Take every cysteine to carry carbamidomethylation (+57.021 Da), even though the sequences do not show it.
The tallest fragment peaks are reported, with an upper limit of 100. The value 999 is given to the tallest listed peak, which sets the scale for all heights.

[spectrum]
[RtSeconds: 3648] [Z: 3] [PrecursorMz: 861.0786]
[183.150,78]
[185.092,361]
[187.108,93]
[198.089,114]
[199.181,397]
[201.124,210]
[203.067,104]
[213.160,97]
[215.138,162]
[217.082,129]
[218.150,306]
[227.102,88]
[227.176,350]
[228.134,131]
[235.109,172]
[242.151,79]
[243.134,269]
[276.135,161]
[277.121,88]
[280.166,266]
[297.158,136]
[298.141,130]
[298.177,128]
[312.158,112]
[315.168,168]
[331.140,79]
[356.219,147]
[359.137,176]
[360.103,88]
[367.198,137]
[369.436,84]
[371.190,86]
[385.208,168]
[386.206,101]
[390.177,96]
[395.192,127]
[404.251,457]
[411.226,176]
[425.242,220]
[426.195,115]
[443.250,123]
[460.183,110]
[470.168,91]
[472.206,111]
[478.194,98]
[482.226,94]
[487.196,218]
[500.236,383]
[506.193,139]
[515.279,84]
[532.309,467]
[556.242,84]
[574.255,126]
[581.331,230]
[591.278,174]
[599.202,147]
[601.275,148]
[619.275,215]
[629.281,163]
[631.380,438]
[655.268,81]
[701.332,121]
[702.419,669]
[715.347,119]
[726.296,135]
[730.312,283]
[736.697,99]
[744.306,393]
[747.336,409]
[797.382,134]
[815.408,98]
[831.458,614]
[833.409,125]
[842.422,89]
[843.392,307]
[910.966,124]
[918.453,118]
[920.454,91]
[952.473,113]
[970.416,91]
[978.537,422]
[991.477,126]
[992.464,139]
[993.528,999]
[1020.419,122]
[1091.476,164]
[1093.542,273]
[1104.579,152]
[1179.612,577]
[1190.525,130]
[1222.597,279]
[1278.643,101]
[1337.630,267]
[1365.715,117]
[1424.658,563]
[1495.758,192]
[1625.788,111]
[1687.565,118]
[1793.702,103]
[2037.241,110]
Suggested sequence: IES[Formyl]NFQIPSLSDEDFEAVQSVAK - fair, 75%
Precursor neutral mass: 2580.214 Da
Annotated peaks: 218.150 -> y2+, 404.251 -> y4+, 532.309 -> y5+, 631.380 -> y6+, 702.419 -> y7+, 831.458 -> y8+, 978.537 -> y9+, 1093.542 -> y10+, 1222.597 -> y11+, 1337.630 -> y12+, 1424.658 -> y13+, 243.134 -> b2+, 472.206 -> b4+, 619.275 -> b5+, 747.336 -> b6+, 201.124 -> y2-NH3+, 515.279 -> y5-NH3+, 730.312 -> b6-NH3+, 843.392 -> b7-NH3+, 215.138 -> a2+, 591.278 -> a5+, 280.166 -> int. IPS-H2O, 297.158 -> int. VQS-H2O, 298.177 -> int. IPS, 315.168 -> int. VQS, 360.103 -> int. DED, 385.208 -> int. PSLS, 386.206 -> int. AVQS, 390.177 -> int. NFQ, 500.236 -> int. PSLSD, 506.193 -> int. ES[Formyl]NF, 629.281 -> int. PSLSDE

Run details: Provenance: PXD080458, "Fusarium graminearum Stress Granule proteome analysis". Source species: Fusarium graminearum. The sample: extract: stress granule-enriched fraction. The digesting enzyme was trypsin. Spectrometer: Q Exactive.